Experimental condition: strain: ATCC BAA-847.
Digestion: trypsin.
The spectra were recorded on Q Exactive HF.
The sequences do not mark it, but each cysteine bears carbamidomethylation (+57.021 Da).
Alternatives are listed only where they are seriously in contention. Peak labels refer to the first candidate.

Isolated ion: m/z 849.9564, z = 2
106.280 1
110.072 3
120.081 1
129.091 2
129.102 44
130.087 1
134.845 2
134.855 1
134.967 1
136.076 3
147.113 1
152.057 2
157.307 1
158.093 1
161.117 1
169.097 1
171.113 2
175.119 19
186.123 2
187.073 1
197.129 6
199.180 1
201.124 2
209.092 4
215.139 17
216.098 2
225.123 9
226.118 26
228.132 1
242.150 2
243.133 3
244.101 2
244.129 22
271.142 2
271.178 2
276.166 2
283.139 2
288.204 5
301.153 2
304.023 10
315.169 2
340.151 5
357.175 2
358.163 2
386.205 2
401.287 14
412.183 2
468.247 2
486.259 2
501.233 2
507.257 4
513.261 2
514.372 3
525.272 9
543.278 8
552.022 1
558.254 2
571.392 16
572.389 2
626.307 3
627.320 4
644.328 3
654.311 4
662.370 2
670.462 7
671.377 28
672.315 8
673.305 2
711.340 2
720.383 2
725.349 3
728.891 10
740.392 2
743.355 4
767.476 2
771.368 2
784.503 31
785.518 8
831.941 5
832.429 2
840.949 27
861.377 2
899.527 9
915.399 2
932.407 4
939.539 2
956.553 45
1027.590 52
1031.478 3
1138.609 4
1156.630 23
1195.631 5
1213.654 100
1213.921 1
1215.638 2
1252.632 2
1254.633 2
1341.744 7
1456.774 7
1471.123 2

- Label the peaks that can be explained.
  175.119 [y1 +R], 288.204 [y2 +L], 401.287 [y3 +L], 514.372 [y4 +I], 571.392 [y5 +G], 670.462 [y6 +V], 784.503 [y7 +N], 899.527 [y8 +D], 956.553 [y9 +G], 1027.590 [y10 +A], 1156.630 [y11 +E], 1213.654 [y12 +G], 1341.744 [y13 +K], 671.377 [y13²⁺], 1456.774 [y14 +D], 728.891 [y14²⁺], 243.133 [b2 +EL], 358.163 [b3 +D], 486.259 [b4 +K], 543.278 [b5 +G], 672.315 [b6 +E], 743.355 [b7 +A], 915.399 [b9 +GD], 158.093 [y1-NH3], 271.178 [y2-NH3], 767.476 [y7-NH3], 662.370 [y13-H2O²⁺], 720.383 [y14-NH3²⁺], 225.123 [b2-H2O], 340.151 [b3-H2O], 468.247 [b4-H2O], 525.272 [b5-H2O], 654.311 [b6-H2O], 725.349 [b7-H2O], 215.139 [a2], 644.328 [a6], 840.949 [precursor-H2O²⁺], 171.113 [internal GI], 186.123 [internal KG], 187.073 [internal GE], 244.129 [internal DK], 271.142 [internal NVG], 301.153 [internal DKG], 386.205 [internal KGEA]

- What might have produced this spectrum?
  ELDKGEAGDNVGILLR, near certain

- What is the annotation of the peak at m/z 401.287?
  m/z 401.287 is due to y3, that is, the last 3 residues (LLR), charge 1+.